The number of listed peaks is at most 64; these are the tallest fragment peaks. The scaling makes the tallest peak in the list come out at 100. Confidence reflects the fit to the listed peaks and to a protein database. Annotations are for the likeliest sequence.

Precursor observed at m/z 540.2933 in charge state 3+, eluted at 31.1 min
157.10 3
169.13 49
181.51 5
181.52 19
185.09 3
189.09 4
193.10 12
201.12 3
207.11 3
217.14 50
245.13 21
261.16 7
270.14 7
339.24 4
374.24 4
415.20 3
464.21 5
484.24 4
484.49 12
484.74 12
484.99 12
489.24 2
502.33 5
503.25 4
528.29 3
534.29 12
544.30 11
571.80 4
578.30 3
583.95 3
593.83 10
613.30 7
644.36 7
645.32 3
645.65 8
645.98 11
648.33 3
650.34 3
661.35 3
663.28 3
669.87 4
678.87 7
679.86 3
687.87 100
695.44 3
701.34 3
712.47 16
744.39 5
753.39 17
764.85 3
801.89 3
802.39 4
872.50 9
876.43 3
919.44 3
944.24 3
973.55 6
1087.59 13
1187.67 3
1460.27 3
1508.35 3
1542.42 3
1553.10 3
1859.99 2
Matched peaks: 261.16 -> y2, 374.24 -> y3, 502.33 -> y4, 712.47 -> y6, 872.50 -> y7, 973.55 -> y8, 1087.59 -> y9, 544.30 -> y9(2+), 593.83 -> y10(2+), 644.36 -> y11(2+), 687.87 -> y12(2+), 753.39 -> y13(2+), 245.13 -> b2, 679.86 -> b12(2+), 695.44 -> y6-NH3, 678.87 -> y12-H2O(2+), 744.39 -> y13-H2O(2+), 415.20 -> b4-H2O, 217.14 -> a2, 534.29 -> precursor-H2O(3+), 189.09 -> int(ST), 201.12 -> int(TV), 339.24 -> int(PIK)
Rank 1: LMSTVNTC(+57.02)PIKLNK (99%)
Theoretical neutral mass: 1617.8582 Da
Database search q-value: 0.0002
Protein: Uncharacterized protein (CHLRE_11g467725v5, A8JEF5)
Protein positions: 271-284

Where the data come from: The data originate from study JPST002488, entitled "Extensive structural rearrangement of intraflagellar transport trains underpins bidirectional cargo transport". Taxon: Chlamydomonas reinhardtii. Peptides were generated by digestion with trypsin. Measured on Orbitrap Eclipse.